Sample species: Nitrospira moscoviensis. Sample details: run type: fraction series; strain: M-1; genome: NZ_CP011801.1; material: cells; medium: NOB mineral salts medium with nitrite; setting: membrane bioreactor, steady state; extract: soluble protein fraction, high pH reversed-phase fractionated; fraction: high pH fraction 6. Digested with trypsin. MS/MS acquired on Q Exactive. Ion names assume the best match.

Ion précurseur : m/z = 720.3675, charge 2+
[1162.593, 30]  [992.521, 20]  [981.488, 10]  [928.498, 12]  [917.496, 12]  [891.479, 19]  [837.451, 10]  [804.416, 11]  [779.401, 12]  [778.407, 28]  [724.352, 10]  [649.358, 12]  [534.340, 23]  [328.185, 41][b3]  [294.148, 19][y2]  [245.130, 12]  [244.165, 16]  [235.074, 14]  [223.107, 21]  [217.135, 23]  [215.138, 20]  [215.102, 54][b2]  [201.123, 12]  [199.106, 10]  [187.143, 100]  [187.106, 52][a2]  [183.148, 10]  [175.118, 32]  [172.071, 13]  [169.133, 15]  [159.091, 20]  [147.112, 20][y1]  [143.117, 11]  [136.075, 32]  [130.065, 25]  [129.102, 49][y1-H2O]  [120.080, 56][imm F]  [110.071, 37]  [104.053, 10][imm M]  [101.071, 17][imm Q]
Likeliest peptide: DVLMIDALQFM(+15.99)K
Assignment confidence: 0.85
Alternative assignments: nothing close
Molecular formula: C64H106N14O19S2 | Bonds covered: 4 of 11 | Protein's organism: Nitrospira moscoviensis | Order taken from the database: D1-V2, M4-F10